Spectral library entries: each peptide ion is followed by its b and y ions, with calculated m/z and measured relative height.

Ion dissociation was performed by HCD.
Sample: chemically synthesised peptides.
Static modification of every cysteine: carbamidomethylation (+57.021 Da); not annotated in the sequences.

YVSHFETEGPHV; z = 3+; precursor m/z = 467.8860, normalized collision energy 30
118.086 38 y1
255.145 46 y2
263.139 12 b2
352.198 19 y3
409.219 50 y4
526.743 75 y9++
538.262 13 y5
570.259 100 y10++
619.794 61 y11++
639.310 37 y6
768.352 44 y7
915.421 86 y8

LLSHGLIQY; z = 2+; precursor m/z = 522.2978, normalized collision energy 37
182.081 56 y1
227.175 5 b2
310.140 4 y2
311.190 1 b6++
451.266 7 b4
508.288 78 b5
621.372 100 b6
734.456 24 b7
862.515 4 b8

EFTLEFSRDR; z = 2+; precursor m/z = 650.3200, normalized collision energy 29
175.119 100 y1
277.118 19 b2
290.146 9 y2
340.677 31 y5++
378.166 20 b3
405.199 9 y6++
461.741 9 y7++
491.250 4 b4
512.265 31 y8++
533.279 3 y4
585.799 94 y9++
620.293 12 b5
680.347 16 y5
809.390 11 y6
922.474 6 y7
1023.522 10 y8
1125.521 87 b9

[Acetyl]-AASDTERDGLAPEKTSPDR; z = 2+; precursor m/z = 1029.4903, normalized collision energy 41
175.119 100 y1
185.092 33 b2
272.124 12 b3
387.151 5 b4
387.199 22 y3
474.231 13 y4
488.199 9 b5
575.278 10 y5
585.809 3 y11++
703.373 25 y6
721.373 4 y13++
773.342 25 b7
836.418 5 y15++
888.369 73 b8
929.469 25 y8
1000.506 9 y9
1129.512 11 b11
1170.611 67 y11
1285.638 10 y12
1355.607 4 b13

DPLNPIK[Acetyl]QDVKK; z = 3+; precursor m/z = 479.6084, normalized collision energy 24
147.113 4 y1
213.087 17 b2
275.208 3 y2
309.184 1 y5++
326.171 12 b3
374.276 4 y3
394.237 4 y6++
410.732 2 b7++
440.214 16 b4
450.779 3 y7++
489.303 5 y4
499.306 100 y8++
537.267 4 b5
556.327 75 y9++
612.869 56 y10++
617.362 10 y5
650.351 4 b6
661.396 8 y11++
787.467 15 y6
820.456 1 b7
900.551 1 y7
997.604 6 y8

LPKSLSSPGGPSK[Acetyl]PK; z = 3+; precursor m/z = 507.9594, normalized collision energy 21
244.166 4 y2
299.682 13 y5++
328.192 9 y6++
357.213 3 b7++
405.229 100 y8++
405.740 32 b8++
434.250 5 b9++
448.745 9 y9++
462.761 11 b10++
501.303 2 y4
539.355 1 b5
598.356 18 y5
626.387 5 b6
639.856 2 b13++
655.377 8 y6
656.367 5 y13++
704.893 14 y14++
712.399 18 y7
713.419 40 b7
809.452 8 y8
867.493 4 b9
924.515 5 b10

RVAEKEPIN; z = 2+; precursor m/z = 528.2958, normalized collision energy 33
133.061 10 y1
246.145 6 y2
256.177 2 b2
327.214 5 b3
343.198 31 y3
357.201 11 b6++
405.727 71 b7++
456.257 25 b4
462.269 51 b8++
584.352 24 b5
713.394 100 b6
923.531 3 b8

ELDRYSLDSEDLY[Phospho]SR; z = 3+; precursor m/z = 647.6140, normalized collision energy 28
175.119 5 y1
243.134 5 b2
262.151 14 y2
309.636 12 y4++
505.181 66 y3
540.254 3 b9++
618.265 46 y4
677.325 3 b5
733.292 100 y5
764.357 13 b6
849.854 5 y13++
862.334 10 y6
877.441 21 b7
949.366 27 y7
992.468 31 b8
1064.393 16 y8
1079.500 15 b9
1323.570 11 b11

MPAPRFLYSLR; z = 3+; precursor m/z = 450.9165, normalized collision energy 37
175.119 34 y1
229.101 1 b2
288.203 3 y2
300.138 2 b3
375.235 8 y3
477.780 3 y7++
526.306 72 y8++
538.298 13 y4
561.825 57 y9++
610.351 100 y10++
651.382 8 y5
798.451 22 y6